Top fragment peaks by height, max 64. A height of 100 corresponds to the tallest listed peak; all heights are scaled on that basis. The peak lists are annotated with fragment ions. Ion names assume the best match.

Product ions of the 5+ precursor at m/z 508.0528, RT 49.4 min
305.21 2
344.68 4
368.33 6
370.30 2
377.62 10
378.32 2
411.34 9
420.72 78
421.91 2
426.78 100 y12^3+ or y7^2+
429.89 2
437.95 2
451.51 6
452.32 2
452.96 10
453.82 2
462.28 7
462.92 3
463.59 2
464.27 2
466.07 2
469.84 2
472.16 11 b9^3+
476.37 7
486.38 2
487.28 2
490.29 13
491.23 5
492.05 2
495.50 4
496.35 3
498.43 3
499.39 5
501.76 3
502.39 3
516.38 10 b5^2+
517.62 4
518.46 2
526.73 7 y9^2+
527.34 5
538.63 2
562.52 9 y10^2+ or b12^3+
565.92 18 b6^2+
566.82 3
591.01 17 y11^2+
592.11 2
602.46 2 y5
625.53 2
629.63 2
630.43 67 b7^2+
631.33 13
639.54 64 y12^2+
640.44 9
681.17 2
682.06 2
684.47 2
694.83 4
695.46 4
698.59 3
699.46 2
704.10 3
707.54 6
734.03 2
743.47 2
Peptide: (+304.21)-HYC(+57.02)HEVEPGAEALHAQVER 98%
Mods: a TMTpro tag on the N-terminus and carbamidomethylation on C3 | Molecular formula: C103[13C]7H167N31[15N]2O34S | Error: +1.1 ppm | Intensity explained: 52% | Species: Rattus norvegicus | Order taken from the database: H1-E5, E11-H14, A15-R19

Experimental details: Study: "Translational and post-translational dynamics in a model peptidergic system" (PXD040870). Sample from Rattus norvegicus. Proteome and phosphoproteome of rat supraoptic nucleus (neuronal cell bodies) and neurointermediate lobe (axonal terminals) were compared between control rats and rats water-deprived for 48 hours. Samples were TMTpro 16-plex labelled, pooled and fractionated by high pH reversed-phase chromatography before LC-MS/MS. The sample: strain: Sprague Dawley; material: supraoptic nucleus (neuronal cell bodies); group: treatments mixed within TMT plex: control and 48 h water deprivation; fraction: 12. The protein sample was treated with trypsin for digestion. Note that the data were acquired on Orbitrap Fusion Lumos with CID fragmentation. Fragment m/z values are accurate only to about 0.5.